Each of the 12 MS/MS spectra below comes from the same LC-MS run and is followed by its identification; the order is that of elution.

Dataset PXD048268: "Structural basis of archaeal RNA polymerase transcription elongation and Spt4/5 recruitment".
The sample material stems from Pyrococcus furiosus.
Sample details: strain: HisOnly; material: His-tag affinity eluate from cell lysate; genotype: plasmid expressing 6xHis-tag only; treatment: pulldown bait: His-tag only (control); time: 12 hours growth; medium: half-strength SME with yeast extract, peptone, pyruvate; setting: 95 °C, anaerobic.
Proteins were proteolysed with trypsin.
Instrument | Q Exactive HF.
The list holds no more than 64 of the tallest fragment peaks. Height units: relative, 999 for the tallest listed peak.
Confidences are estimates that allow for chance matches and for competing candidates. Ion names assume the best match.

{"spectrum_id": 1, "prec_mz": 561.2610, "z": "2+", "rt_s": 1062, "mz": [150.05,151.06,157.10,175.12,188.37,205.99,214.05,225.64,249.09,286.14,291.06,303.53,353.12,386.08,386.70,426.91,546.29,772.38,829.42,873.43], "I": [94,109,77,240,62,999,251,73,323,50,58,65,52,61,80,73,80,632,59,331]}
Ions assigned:
772.38	y6
873.43	y7
249.09	b2
175.12	y1
386.70	y6++
546.29	y4
286.14	b3-CH4SO
Potential peptides:
#1 TM(ox)TPEEIER: 0.99
Mods: oxidation on M2; Molecular formula: C45H76N12O19S; Mass error: +0.4 ppm; Backbone bonds with an ion: 4 of 8; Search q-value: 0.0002; Order taken from the database: T1-M2, P4-E5, E6-E8

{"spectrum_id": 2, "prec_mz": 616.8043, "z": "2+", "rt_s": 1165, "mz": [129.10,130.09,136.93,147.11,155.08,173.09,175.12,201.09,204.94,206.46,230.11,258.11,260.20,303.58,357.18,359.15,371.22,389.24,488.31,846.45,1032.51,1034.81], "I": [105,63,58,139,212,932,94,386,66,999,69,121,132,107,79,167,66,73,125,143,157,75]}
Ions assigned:
173.09	a2
201.09	b2
359.15	int ETQ
1032.51	y9
846.45	y7
147.11	y1
260.20	y2
488.31	y4
258.11	b3
129.10	y1-H2O
389.24	y3
230.11	a3
371.22	y3-H2O
130.09	y1-NH3
Potential peptides:
#1 AEGETQEVEIK: 0.99
Mods: none; Molecular formula: C51H85N13O22; Mass error: +0.7 ppm; Backbone bonds with an ion: 7 of 10; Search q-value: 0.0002; Order taken from the database: A1-E2, T5-E7

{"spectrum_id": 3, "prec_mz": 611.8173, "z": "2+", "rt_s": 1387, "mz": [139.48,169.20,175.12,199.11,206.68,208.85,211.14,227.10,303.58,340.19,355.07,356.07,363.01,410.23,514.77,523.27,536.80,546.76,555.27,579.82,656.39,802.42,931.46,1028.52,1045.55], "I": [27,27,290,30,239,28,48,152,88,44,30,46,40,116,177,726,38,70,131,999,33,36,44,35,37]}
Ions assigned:
579.82	precursor-CH4SO++
523.27	y8-CH4SO++
175.12	y1
555.27	y8++
546.76	y8-NH3++
211.14	b2
340.19	b3
1045.55	y8-CH4SO
Potential peptides:
#1 IPEYM(ox)ELRR: 0.98
Mods: oxidation on M5; Molecular formula: C53H87N15O16S; Mass error: +2.0 ppm; Backbone bonds with an ion: 4 of 8; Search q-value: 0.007; Order taken from the database: Y4-R8

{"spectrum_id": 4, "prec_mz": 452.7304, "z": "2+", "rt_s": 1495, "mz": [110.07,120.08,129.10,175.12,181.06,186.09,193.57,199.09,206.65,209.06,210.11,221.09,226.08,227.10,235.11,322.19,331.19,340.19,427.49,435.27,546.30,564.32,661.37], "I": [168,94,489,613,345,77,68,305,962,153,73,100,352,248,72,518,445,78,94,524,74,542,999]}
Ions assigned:
661.37	y5
175.12	y1
564.32	y4
435.27	y3
322.19	y2
331.19	y5++
226.08	b2-H2O
227.10	int PE
120.08	imm. F
340.19	int PEI
546.30	y4-H2O
Potential peptides:
#1 ENPEIFR: 0.99
Mods: none; Molecular formula: C40H61N11O13; Mass error: +1.3 ppm; Backbone bonds with an ion: 5 of 6; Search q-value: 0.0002; Order taken from the database: E1-N2

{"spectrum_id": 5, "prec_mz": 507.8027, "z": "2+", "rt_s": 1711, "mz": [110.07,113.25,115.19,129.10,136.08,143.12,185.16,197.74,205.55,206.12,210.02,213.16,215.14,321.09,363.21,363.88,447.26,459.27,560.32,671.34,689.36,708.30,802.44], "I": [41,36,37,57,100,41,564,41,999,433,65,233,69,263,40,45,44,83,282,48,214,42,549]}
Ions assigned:
185.16	a2
802.44	y8
560.32	y6
213.16	b2
689.36	y7
459.27	y5
671.34	y7-H2O
Potential peptides:
#1 VILETGIGGR: 0.90
Mods: none; Molecular formula: C44H79N13O14; Mass error: +3.8 ppm; Backbone bonds with an ion: 4 of 9; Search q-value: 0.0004; Order taken from the database: V1-I2, G6-R10

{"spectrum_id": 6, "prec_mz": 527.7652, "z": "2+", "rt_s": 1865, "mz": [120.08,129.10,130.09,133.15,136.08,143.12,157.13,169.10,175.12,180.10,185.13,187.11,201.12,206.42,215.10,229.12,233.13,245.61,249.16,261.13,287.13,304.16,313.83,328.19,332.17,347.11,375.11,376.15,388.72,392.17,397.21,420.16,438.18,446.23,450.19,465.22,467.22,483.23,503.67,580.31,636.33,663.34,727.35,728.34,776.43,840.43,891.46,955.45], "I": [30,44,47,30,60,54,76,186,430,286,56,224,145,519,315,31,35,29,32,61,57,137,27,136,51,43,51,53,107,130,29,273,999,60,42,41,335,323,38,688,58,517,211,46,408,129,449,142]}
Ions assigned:
580.31	y4
663.34	y5-CH4SO
891.46	y7-CH4SO
175.12	y1
776.43	y6-CH4SO
467.22	y3
215.10	b2
187.11	a2
727.35	y5
955.45	y7
304.16	y2
328.19	b3
840.43	y6
136.08	imm. Y
287.13	y2-NH3
376.15	int DLM(ox)
450.19	y3-NH3
Potential peptides:
#1 VDLM(ox)LYER: 0.99
Mods: oxidation on M4; Molecular formula: C46H75N11O15S; Mass error: -0.6 ppm; Backbone bonds with an ion: 7 of 7; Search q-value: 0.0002; Order taken from the database: none

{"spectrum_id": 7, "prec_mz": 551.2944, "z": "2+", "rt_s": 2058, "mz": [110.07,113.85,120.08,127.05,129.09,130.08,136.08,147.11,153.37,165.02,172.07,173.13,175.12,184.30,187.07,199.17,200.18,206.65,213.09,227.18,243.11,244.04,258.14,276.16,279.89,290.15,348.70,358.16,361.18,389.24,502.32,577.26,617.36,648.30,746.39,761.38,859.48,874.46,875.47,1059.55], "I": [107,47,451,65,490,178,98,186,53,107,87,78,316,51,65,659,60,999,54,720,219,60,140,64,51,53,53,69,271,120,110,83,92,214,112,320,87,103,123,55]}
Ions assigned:
243.11	b3
147.11	y1
258.14	y2-H2O
389.24	y3
502.32	y4
617.36	y5
859.48	y7
276.16	y2
Potential peptides:
#1 AGNLEDILEK: 0.99
Mods: none; Molecular formula: C47H80N12O18; Mass error: +2.6 ppm; Backbone bonds with an ion: 6 of 9; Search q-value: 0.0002; Order taken from the database: A1-N3, L4-E5

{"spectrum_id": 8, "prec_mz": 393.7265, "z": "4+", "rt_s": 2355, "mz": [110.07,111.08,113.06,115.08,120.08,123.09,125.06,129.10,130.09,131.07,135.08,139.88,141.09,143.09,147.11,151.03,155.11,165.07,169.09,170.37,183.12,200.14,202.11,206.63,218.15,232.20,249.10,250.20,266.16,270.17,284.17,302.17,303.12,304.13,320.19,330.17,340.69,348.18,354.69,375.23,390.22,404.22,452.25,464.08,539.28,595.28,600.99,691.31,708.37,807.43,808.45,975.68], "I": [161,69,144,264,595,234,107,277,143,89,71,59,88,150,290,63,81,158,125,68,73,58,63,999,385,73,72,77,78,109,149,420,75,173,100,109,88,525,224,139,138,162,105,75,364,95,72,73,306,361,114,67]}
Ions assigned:
120.08	imm. F
218.15	y2
539.28	y5
807.43	b7
708.37	b6
147.11	y1
129.10	y1-H2O
354.69	b6++
404.22	b7++
110.07	imm. H
130.09	y1-NH3
452.25	y4
595.28	b5
200.14	y2-H2O
Potential peptides:
#1 KEHEALVLLSSFAK: 0.99
Mods: none; Molecular formula: C72H118N18O21; Mass error: +3.2 ppm; Backbone bonds with an ion: 7 of 13; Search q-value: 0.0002; Order taken from the database: K1-A5, S11-F12

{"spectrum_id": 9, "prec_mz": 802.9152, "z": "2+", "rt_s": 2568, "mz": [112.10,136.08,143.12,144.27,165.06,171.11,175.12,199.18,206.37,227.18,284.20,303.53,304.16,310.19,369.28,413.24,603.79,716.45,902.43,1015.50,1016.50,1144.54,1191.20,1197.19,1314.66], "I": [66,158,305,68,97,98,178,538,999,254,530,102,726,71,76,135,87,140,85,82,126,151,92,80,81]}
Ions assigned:
304.16	y2
199.18	a2
284.20	b3
143.12	int LG-CO
227.18	b2
175.12	y1
413.24	int LGLE
171.11	int LG
1015.50	y9-CH4SO
1314.66	y12-CH4SO
Potential peptides:
#1 ILGLEIDM(ox)TALDER: 0.90
Mods: oxidation on M8; Molecular formula: C68H117N17O25S; Mass error: +1.9 ppm; Backbone bonds with an ion: 4 of 13; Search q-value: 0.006; Order taken from the database: L4-D12

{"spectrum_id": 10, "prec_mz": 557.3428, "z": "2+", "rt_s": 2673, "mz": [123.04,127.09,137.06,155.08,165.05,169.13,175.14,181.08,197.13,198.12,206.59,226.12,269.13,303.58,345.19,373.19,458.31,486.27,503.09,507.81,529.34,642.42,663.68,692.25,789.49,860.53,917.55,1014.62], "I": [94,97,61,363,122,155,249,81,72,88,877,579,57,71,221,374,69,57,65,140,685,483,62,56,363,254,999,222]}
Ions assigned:
917.55	y9
529.34	y5
226.12	int PGA
642.42	y6
373.19	int PGAF
789.49	y7
155.08	int PG
860.53	y8
1014.62	y10
169.13	a2
507.81	y10++
127.09	int PG-CO
197.13	b2
458.31	y4
486.27	int PGAFI
Potential peptides:
#1 VPGAFIALGIR: 0.99
Mods: none; Molecular formula: C53H88N14O12; Mass error: +0.4 ppm; Backbone bonds with an ion: 7 of 10; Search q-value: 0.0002; Order taken from the database: L8-R11

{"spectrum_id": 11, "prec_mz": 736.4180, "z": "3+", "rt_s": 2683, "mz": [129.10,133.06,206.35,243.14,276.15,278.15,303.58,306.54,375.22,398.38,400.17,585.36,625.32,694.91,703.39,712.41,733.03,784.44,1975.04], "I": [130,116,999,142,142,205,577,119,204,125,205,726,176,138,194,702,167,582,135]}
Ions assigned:
585.36	y5
712.41	y13++
784.44	b7
375.22	y3
703.39	y13-H2O++
276.15	y2
243.14	b2
129.10	y1-H2O
Potential peptides:
#1 NKM(ox)PVVVPPTLTDLTPIVEK: 0.90
Mods: oxidation on M3; Molecular formula: C100H171N23O30S; Mass error: +1.8 ppm; Backbone bonds with an ion: 5 of 19; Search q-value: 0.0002; Order taken from the database: N1-K2, M3-V7, P8-T15, P16-I17, E19-K20

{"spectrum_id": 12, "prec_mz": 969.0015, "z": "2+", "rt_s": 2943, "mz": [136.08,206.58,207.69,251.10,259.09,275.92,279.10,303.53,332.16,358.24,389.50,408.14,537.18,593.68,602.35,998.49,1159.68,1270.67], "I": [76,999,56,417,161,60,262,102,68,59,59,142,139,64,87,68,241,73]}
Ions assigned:
251.10	a2
279.10	b2
1159.68	y11
259.09	int EE
408.14	b3
537.18	b4
602.35	y6
136.08	imm. Y
332.16	int PYA
Potential peptides:
#1 DYEELQPYALLGAEVVK: 0.90
Mods: none; Molecular formula: C89H137N19O29; Mass error: +2.8 ppm; Backbone bonds with an ion: 5 of 16; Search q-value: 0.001; Order taken from the database: D1-Y2, L5-Q6, P7-L11, G12-K17